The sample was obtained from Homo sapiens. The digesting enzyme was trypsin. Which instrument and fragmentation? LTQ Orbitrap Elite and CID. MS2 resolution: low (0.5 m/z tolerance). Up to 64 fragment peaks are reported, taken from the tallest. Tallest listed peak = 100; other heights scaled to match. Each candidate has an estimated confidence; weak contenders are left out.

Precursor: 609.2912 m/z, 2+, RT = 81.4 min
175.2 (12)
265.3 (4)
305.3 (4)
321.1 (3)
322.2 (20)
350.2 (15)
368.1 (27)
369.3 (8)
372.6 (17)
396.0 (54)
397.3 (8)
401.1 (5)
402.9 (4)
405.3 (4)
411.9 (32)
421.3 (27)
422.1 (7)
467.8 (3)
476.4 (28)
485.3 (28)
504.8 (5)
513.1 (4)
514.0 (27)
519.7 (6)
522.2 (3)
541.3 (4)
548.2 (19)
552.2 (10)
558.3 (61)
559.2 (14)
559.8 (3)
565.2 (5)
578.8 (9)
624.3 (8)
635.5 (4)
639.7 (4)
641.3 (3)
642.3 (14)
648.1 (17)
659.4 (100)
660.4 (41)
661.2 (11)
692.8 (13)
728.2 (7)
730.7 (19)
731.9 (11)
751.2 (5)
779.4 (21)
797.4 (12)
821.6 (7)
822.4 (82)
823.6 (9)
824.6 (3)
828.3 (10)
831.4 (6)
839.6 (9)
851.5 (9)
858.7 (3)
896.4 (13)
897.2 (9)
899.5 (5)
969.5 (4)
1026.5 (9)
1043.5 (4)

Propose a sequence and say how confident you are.
[+27.9949]-YGFYTHVFR (confidence 90%)

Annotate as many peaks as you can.
y1 175.2, y2 322.2, y3 421.3, y4 558.3, y5 659.4, y6 822.4, y6²⁺ 411.9, y7 969.5, y7²⁺ 485.3, y8 1026.5, y8²⁺ 514.0, b3 396.0, b6 797.4, b7 896.4, b8 1043.5, y5-H2O 641.3, y7-H2O²⁺ 476.4, y8-H2O²⁺ 504.8, b5-H2O 642.3, b6-H2O 779.4, a3 368.1, y3 M+1 422.1, y5 M+1 660.4, y6 M+1 823.6, b7 M+1 897.2

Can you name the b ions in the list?
b3, b6, b7 and b8.

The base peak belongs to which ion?
Ion y5 is the peak at m/z 659.4: the last 5 residues (THVFR), charge 1+.

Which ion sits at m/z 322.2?
The ion y2 gives the peak at m/z 322.2; it corresponds to the last 2 residues (FR), charge 1+.